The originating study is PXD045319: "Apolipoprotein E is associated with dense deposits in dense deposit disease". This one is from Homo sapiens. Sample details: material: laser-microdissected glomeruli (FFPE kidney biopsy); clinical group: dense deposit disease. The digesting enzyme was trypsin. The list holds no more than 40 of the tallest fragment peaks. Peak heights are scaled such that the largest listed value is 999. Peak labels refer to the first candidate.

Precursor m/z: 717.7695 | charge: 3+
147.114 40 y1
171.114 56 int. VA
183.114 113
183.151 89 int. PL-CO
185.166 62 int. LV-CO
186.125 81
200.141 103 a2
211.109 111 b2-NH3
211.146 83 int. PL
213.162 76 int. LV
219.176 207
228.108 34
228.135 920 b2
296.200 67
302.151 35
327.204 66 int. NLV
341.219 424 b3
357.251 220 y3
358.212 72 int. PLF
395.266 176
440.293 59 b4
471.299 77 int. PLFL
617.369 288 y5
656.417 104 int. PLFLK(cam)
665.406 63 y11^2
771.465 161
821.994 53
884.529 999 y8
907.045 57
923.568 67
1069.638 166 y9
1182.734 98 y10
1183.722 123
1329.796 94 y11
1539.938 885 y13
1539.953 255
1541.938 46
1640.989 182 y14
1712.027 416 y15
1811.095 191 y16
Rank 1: LNLVATPLFLK(cam)PGIPYPIK, probability 90%
Chemical formula: C106H171N23O24 | Calculated monoisotopic mass: 2150.2867 Da | Bonds covered: 12 of 18 | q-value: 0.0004 | Protein match: Complement C5 (C5, P01031) | Measured neutral mass: 2150.287 Da